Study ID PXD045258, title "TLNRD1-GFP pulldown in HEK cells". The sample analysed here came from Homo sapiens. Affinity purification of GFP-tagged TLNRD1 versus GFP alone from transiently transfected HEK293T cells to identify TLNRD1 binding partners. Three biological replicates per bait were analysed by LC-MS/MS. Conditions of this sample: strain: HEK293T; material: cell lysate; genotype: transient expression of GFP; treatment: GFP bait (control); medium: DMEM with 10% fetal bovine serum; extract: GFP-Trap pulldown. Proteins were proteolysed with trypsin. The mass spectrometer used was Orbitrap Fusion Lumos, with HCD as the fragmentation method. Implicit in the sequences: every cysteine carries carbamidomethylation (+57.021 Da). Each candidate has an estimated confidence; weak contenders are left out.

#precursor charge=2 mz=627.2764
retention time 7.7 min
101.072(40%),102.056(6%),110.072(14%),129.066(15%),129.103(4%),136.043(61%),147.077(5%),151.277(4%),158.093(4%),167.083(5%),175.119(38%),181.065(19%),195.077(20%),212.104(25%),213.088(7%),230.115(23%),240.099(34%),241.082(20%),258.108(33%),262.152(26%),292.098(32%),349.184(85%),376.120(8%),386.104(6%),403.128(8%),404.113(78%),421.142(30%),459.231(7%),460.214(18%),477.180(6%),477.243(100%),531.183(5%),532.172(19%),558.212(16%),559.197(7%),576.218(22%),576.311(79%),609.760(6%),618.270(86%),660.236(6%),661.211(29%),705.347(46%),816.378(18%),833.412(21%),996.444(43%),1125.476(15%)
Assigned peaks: y1 at 175.119 | y2 at 262.152 | y3 at 349.184 | y4 at 477.243 | y5 at 576.311 | y6 at 705.347 | y7 at 833.412 | y8 at 996.444 | y9 at 1125.476 | b2 at 258.108 | b3 at 421.142 | y1-NH3 at 158.093 | y4-H2O at 459.231 | y4-NH3 at 460.214 | y7-NH3 at 816.378 | b2-H2O at 240.099 | b2-NH3 at 241.082 | b3-H2O at 403.128 | b3-NH3 at 404.113 | b4-H2O at 531.183 | b4-NH3 at 532.172 | b5-H2O at 660.236 | b5-NH3 at 661.211 | a1 at 101.072 | a2 at 230.115 | parent-H2O(2+) at 618.270 | internal M(+31.99)Q at 292.098 | imm(E) at 102.056
Proposed peptide: QEM(+31.99)QEVQSSR
Posterior probability: 90%
Lower-ranked matches: none close
Mods: dioxidation on M3 | Chemical formula: C47H80N16O22S | Calculated monoisotopic mass: 1252.5354 Da | Precursor mass error: +2.3 ppm | Intensity explained: 79% | Cleavages seen: 9 of 9 | From protein: Heterogeneous nuclear ribonucleoproteins A2/B1 (HNRNPA2B1, P22626) | Residues the ladder does not order: none